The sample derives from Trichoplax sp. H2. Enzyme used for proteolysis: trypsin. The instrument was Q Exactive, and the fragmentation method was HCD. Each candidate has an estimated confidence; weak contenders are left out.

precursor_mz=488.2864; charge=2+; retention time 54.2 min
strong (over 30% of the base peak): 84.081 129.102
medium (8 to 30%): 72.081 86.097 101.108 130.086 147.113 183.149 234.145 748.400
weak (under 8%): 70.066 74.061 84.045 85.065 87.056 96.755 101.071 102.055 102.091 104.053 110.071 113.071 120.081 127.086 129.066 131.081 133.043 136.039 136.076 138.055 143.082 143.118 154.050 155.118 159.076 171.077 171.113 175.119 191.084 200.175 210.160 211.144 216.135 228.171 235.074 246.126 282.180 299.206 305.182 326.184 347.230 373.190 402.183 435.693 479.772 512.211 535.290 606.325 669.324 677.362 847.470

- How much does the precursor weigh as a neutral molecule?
  From (m/z − 1.00728) × 2 we get 974.558 Da.

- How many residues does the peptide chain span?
  10 residues.

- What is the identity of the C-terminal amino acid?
  K, that is, lysine.

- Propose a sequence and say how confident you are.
  KVAAAGMLSK (0.99)

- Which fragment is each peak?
  y1-H2O+ (129.102), K-NH3 immonium (84.081), y8+ (748.400), L/I immonium (86.097), y1+ (147.113), V immonium (72.081), a1+ (101.108), y1-NH3+ (130.086), y2+ (234.145), y5+ (535.290), b2+ (228.171), y9+ (847.470), y3+ (347.230), y7+ (677.362), y6+ (606.325), prec-NH3++ (479.772), b2-H2O+ (210.160), b2-NH3+ (211.144), M immonium (104.053), y2-H2O+ (216.135), b3-NH3+ (282.180), a2+ (200.175), b3+ (299.206), int. AGML (373.190)

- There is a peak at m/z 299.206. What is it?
  Ion b3+ is the peak at m/z 299.206: the first 3 residues (KVA), charge 1+.